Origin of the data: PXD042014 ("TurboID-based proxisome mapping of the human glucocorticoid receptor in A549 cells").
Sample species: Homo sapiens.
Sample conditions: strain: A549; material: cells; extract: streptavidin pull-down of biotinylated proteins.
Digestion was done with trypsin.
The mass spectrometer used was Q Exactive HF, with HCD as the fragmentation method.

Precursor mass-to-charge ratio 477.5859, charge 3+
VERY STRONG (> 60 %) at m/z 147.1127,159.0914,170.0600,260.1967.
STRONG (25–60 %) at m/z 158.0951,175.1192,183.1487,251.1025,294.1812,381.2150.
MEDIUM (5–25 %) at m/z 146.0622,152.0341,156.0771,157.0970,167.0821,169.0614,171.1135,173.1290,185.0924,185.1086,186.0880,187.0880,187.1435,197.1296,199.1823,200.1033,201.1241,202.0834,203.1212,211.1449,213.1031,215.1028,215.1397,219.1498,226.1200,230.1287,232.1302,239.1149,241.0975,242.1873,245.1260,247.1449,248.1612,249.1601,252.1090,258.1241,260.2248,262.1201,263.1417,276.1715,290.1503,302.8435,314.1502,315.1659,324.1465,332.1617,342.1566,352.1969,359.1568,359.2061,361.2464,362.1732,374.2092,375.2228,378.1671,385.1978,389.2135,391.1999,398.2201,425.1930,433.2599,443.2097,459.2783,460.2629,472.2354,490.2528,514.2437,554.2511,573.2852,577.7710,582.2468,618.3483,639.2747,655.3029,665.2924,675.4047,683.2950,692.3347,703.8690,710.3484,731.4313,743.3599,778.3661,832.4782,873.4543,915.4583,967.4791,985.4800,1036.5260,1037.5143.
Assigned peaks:
147.1127  y1
159.0914  immonium W
230.1287  a2
242.1873  y2-H2O
258.1241  b2
260.1967  y2
342.1566  internal GFH
352.1969  internal HTI
359.1568  internal KDD
375.2228  y3
472.2354  y4-H2O
490.2528  y4
577.7710  b10-NH3++
618.3483  y5
731.4313  y6
832.4782  y7
Call: WAGFHTIKDDIK (near certain, 99%)
Modifications: none
Precursor mass error: +0.3 ppm
Intensity explained: 27%
Bond coverage: 8 of 11
Source protein: SURP and G-patch domain-containing protein 2 (SUGP2, Q8IX01)
Location: 335-346
Protein's organism: Homo sapiens
Observed mass: 1429.736 Da